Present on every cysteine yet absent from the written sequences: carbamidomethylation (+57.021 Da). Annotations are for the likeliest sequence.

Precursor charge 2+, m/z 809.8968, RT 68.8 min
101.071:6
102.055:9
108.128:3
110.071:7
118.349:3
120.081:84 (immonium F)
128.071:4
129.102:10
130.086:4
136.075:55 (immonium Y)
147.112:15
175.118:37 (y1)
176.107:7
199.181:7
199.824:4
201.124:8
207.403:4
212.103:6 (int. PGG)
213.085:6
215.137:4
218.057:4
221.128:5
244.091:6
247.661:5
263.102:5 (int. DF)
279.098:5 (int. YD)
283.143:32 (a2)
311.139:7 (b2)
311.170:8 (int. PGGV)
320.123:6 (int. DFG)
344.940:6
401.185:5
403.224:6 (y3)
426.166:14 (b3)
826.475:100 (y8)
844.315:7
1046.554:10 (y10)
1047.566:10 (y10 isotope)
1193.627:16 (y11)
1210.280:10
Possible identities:
#1 FYDFGYPGGVIIDR - very likely, 90%
PTMs: none
Elemental formula: C78H107N17O21
Calculated monoisotopic mass: 1617.7827 Da
Intensity explained: 73%
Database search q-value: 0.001
From protein: tRNA N6-adenosine threonylcarbamoyltransferase (tsaD, A0AA87NKI7)
Location: 171-184
Neutral mass: 1617.779 Da
Order taken from the database: F1-Y2, G5-Y6, P7-I11, I12-D13

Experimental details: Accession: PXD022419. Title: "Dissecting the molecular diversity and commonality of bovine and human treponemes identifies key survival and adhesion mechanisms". Experimental condition: material: cell pellet. Proteolytic enzyme: trypsin. Measurements were performed with Q Exactive as the instrument.